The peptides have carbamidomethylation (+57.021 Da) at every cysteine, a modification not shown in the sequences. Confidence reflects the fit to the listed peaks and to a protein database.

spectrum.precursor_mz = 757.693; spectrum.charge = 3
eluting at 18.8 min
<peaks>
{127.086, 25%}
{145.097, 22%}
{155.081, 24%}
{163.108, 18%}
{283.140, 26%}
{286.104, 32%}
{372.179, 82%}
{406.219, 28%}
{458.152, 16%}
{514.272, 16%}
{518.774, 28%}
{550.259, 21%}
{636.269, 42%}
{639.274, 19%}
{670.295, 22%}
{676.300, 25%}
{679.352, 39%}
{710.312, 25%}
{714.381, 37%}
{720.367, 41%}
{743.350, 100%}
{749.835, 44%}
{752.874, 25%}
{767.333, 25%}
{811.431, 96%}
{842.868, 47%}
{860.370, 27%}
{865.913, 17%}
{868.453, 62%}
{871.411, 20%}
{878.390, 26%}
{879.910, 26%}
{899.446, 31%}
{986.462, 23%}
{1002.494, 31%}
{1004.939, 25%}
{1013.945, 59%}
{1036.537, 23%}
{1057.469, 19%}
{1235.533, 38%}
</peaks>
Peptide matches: {"GEGGPP(ox)GAAGPP(ox)GGSGPAGPP(ox)GP(ox)QGVK": 0.30, "anything else": 0.70}
Measured neutral mass: 2270.057 Da
Matched peaks:
ion	m/z
internal-GPAG	283.140
y8++	406.219
y11++	518.774
b8	639.274
b9	710.312
y7	714.381
y17++	752.874
b10	767.333
y8	811.431
y9	868.453
y11	1036.537
b16	1235.533

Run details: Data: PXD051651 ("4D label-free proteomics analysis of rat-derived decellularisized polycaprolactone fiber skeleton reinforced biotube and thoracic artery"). The biological source of the sample is Rattus norvegicus. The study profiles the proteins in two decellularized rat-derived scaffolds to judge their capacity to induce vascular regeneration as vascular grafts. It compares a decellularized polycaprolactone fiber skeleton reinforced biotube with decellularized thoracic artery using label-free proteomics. Conditions of this sample: material: decellularized polycaprolactone fiber reinforced biotube. Digestion: trypsin. Measured on Orbitrap Fusion (HCD).